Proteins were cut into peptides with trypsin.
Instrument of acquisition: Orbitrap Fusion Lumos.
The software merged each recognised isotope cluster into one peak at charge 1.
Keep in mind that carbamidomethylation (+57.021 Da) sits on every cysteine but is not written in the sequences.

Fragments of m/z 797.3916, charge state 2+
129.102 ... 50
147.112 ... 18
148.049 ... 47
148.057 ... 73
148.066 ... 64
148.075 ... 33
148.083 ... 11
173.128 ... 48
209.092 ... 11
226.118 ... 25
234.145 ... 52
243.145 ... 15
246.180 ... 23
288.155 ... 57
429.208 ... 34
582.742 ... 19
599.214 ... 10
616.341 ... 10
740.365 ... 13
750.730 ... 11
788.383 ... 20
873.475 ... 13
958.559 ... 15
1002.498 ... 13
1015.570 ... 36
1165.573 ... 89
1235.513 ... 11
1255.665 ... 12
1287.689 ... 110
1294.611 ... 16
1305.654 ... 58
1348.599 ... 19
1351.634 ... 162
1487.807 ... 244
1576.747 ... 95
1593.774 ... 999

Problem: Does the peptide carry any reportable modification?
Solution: Nope.

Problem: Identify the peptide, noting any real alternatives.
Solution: NKGEYEEAQDAIVK
Probability correct: 99%

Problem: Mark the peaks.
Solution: y1-H2O 129.102, y1 147.112, b2-NH3 226.118, b2 243.145, y2 246.180, b4 429.208, b10 2+ 582.742, y13 2+ 740.365, parent-H2O 2+ 788.383, y9 1002.498, y10 1165.573, b11 1235.513, y11 1294.611, b12 1348.599, y12 1351.634, parent 1593.774

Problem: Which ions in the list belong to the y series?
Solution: y1, y2, y9, y10, y11, y12 and y13.

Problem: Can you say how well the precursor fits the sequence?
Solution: The error is +0.3 ppm, given a calculated m/z of 797.3914.

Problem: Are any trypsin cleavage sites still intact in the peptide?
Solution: Missed cleavage count: 1; located after K2.